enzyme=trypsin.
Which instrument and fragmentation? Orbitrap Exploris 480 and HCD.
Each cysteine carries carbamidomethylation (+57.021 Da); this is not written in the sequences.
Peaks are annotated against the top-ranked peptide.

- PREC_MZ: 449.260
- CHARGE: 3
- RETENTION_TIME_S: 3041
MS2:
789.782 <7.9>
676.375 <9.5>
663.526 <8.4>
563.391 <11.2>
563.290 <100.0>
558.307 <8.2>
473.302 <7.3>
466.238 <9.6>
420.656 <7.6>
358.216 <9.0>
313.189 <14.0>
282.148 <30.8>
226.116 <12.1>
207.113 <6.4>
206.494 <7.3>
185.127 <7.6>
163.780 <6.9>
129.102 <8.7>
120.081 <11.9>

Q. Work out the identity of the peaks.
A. 466.238 is y3 +QYR; 563.290 is y4 +P; 282.148 is y4++; 676.375 is y5 +L; 185.127 is b2 +IA; 226.116 is internal PQ; 358.216 is internal MLL

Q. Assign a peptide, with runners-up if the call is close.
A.
1. IAQMLLLPQYR | very strong

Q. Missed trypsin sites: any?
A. Missed cleavages: none.

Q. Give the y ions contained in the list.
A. y3, y4 and y5.

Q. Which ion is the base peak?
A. The ion observed at m/z 563.290 is y4. It represents the last 4 residues (PQYR), charge 1+.

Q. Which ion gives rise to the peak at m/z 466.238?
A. The identity of the m/z 466.238 peak is y3: the last 3 residues (QYR), charge 1+.